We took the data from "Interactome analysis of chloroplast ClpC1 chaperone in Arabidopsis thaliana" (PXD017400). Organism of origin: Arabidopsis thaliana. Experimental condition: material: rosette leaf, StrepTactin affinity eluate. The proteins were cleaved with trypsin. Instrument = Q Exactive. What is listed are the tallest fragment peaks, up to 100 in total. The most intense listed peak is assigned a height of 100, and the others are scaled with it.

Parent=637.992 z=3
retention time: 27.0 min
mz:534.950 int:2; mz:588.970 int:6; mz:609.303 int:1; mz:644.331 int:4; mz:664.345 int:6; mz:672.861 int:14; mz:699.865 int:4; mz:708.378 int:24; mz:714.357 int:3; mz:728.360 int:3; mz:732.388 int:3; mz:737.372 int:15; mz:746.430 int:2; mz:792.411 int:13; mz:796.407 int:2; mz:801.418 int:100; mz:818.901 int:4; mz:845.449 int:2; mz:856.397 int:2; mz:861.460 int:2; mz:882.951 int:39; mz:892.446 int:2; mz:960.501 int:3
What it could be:
- FYWAPTREDRIGVC(pam)K (70%)
Neutral mass: 1910.954 Da
Explained peaks:
m/z 588.970: y14³⁺
m/z 664.345: y11-NH3²⁺
m/z 672.861: y11²⁺
m/z 699.865: y12-NH3²⁺
m/z 708.378: y12²⁺
m/z 746.430: y6
m/z 792.411: y13-H2O²⁺
m/z 796.407: b13²⁺
m/z 801.418: y13²⁺
m/z 861.460: y7
m/z 882.951: y14²⁺